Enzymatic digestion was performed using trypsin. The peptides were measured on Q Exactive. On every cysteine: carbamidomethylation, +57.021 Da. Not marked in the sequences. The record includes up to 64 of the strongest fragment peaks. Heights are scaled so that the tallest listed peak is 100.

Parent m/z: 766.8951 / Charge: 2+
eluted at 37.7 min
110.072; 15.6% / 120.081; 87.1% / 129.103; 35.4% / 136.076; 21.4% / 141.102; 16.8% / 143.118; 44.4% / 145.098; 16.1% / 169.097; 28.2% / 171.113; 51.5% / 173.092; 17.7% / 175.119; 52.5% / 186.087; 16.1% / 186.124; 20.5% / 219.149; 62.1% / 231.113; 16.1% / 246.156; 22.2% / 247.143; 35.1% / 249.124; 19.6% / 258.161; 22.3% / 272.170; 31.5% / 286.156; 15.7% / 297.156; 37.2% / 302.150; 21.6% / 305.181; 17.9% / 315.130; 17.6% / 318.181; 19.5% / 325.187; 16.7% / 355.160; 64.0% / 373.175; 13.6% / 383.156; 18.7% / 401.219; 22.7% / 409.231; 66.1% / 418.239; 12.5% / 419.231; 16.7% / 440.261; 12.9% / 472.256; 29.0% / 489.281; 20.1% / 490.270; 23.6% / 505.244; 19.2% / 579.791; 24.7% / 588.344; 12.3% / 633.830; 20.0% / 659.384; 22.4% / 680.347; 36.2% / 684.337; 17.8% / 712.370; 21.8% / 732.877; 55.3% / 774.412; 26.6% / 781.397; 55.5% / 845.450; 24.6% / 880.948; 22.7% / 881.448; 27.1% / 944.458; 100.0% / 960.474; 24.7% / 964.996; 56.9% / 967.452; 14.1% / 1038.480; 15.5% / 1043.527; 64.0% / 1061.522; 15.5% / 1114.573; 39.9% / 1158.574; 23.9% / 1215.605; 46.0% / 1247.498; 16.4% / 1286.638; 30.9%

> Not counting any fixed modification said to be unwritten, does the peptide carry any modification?
The answer is no.

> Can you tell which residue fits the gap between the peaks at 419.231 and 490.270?
The gap is 71.039, which matches alanine (A), residue mass 71.037.

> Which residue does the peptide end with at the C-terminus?
Arginine [R].

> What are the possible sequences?
AVFTAVYTGVDHPR
Reliability: 99%

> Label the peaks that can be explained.
m/z 175.119: y1
m/z 272.170: y2
m/z 409.231: y3
m/z 680.347: y6
m/z 781.397: y7
m/z 944.458: y8
m/z 1043.527: y9
m/z 1114.573: y10
m/z 1215.605: y11
m/z 171.113: b2
m/z 318.181: b3
m/z 419.231: b4
m/z 490.270: b5
m/z 401.219: b4-H2O
m/z 472.256: b5-H2O
m/z 143.118: a2
m/z 145.098: int. TA-CO
m/z 173.092: int. TA
m/z 219.149: int. VF-CO
m/z 231.113: int. FT-H2O
m/z 247.143: int. VF
m/z 249.124: int. FT
m/z 373.175: int. TGVD
m/z 110.072: imm. H
m/z 120.081: imm. F
m/z 136.076: imm. Y

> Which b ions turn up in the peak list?
b2, b3, b4 and b5.